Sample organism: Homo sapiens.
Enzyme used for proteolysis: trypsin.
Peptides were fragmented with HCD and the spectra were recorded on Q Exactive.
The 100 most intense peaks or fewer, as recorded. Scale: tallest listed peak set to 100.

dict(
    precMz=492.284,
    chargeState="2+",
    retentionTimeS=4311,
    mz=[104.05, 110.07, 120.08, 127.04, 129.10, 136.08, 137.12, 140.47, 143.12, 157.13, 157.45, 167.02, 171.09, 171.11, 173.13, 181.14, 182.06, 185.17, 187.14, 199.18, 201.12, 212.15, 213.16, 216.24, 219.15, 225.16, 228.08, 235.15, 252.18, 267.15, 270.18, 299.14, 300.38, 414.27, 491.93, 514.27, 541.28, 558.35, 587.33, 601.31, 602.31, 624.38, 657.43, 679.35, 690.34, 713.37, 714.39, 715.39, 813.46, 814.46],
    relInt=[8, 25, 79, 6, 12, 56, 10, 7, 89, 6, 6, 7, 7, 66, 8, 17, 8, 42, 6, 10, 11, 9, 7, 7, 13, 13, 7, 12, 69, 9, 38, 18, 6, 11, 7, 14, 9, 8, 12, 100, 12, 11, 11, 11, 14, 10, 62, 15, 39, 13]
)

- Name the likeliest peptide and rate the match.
  GIVISFDAR[+6.0201] - 99%

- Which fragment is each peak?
  181.14 y1 +R[+6.0201], 252.18 y2 +A, 514.27 y4 +FD, 601.31 y5 +S, 714.39 y6 +I, 813.46 y7 +V, 171.11 b2 +GI, 270.18 b3 +V, 235.15 y2-NH3, 143.12 a2, 173.13 int. IS-CO, 185.17 int. IV-CO, 201.12 int. IS, 213.16 int. IV, 120.08 Imm-F, 602.31 y5 iso1, 715.39 y6 iso1, 814.46 y7 iso1

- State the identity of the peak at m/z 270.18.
  Identity of m/z 270.18: b3 - the first 3 residues (GIV), charge 1+.

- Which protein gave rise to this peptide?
  Phosphopentomutase (PGM2, Q96G03), residues 100 to 108.

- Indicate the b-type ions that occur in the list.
  b2 and b3.